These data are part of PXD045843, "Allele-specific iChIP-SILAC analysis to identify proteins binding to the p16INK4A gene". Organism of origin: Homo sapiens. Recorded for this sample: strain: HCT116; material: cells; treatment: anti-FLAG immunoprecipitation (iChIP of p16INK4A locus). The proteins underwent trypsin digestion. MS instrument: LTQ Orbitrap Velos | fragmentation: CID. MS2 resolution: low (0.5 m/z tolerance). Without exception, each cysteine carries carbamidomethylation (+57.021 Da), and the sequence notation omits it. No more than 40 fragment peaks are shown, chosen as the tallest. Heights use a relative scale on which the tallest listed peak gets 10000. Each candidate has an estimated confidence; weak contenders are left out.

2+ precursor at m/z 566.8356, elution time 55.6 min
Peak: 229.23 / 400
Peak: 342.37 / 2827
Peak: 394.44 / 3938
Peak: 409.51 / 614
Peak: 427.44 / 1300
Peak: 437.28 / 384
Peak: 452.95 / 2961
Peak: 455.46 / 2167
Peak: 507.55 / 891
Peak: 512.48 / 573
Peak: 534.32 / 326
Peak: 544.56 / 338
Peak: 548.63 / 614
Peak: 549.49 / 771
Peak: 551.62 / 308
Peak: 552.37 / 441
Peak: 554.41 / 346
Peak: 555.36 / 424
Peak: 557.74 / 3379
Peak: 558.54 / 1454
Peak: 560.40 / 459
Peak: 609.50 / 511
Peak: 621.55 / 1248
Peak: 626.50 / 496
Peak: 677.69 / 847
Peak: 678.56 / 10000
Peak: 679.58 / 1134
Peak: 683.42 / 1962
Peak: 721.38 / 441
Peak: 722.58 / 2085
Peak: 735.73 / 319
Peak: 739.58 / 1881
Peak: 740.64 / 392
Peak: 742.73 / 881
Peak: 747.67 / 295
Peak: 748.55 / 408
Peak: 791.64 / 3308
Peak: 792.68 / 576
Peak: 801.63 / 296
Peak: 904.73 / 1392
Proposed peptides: {"LDLLGNLPGSK(+6)": "99%"}
Elemental formula: C44[13C]6H87N13O16 | Theoretical neutral mass: 1131.6595 Da | Explained intensity: 78% | Backbone bonds with an ion: 6 of 10 | Protein: Proliferation marker protein Ki-67 (MKI67, P46013) | Precursor neutral mass: 1131.657 Da | Order not fixed by the main ion series: L1-D2, P8-K11
Fragment ions:
394.44,y4
507.55,y5
621.55,y6
678.56,y7
791.64,y8
904.73,y9
452.95,y9(2+)
229.23,b2
342.37,b3
455.46,b4
512.48,b5
626.50,b6
739.58,b7
609.50,b6-17
722.58,b7-17
427.44,a4
557.74,parent-18(2+)
679.58,y7+i
740.64,b7+i
792.68,y8+i